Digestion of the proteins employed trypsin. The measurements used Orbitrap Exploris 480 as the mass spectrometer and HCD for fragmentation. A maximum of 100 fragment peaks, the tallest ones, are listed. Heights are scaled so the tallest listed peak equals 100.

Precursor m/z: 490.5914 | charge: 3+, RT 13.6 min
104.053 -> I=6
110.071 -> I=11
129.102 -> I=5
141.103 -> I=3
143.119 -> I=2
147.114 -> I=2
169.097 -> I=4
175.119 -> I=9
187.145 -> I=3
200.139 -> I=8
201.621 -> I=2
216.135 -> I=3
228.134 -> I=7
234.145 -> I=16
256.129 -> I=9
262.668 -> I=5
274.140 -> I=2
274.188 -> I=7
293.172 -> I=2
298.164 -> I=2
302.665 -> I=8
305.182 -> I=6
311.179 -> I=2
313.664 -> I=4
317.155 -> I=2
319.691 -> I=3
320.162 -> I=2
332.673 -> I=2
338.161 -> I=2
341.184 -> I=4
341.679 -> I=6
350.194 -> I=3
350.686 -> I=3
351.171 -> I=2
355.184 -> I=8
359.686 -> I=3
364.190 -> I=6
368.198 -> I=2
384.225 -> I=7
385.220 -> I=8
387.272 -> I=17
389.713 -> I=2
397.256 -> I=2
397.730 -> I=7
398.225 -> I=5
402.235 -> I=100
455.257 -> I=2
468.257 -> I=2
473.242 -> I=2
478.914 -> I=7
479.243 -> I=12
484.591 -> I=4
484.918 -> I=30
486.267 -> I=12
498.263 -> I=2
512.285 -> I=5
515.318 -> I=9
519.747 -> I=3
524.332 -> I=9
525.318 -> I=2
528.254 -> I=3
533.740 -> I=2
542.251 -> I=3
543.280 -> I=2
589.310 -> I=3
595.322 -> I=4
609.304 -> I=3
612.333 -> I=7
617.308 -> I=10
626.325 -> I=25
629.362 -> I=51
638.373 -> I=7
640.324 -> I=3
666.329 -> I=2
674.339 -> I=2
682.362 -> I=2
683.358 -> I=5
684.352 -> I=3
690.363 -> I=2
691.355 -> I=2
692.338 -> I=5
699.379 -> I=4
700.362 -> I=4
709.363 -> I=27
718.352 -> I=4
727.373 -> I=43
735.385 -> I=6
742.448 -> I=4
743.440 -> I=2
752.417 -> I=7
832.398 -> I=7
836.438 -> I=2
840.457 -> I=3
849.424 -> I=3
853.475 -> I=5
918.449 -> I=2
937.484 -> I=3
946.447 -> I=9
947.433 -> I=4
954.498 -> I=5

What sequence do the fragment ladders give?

For the precursor at m/z 490.5914 in charge state 3+, the neutral mass is 1468.752 Da.

From a start of water plus a proton (19.018), the y ions read from the C-terminal end:
y1 175.119: +156.101 = R
y2 274.188: +99.069 = V
y3 387.272: +113.084 = L/I
y4 524.332: +137.060 = H
y5 638.373: +114.041 = N
y6 752.417: +114.044 = N
Gap between the last y ion and the whole peptide (MH+): 717.34 = a gap that this step does not resolve

b ions in order from the N-terminus, measured from a proton (1.007):
b? 385.220: +384.213 = a gap that this step does not resolve
b? 486.267: +101.047 = T
b? 617.308: +131.041 = M
b? 718.352: +101.044 = T
b? 832.398: +114.046 = N
b? 946.447: +114.049 = N

Reading, N- to C-terminus: [384.213 Da]TMTNNHLVR (unresolved stretches are given as masses). Read L as L or I.

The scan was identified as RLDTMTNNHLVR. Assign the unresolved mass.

384.213 = RLD (calculated 384.212)
Whole peptide: calculated 1468.757 Da, measured 1468.752.

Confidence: 99%
Explained peaks:
Imm-M: 104.053
Imm-H: 110.071
y1: 175.119
y4++: 262.668
y2: 274.188
y5-NH3++: 311.179
y5++: 319.691
b6-NH3++: 351.171
b6++: 359.686
b3: 385.220
y3: 387.272
b4-H2O: 468.257
prec-H2O+++: 484.591
prec-NH3+++: 484.918
b4: 486.267
y4: 524.332
b9-NH3++: 533.740
b9++: 542.251
y9++: 543.280
a5: 589.310
b5: 617.308
y5: 638.373
a6: 690.363
b6: 718.352
y6-NH3: 735.385
y6: 752.417
b7: 832.398
y7-NH3: 836.438
a8: 918.449
b8: 946.447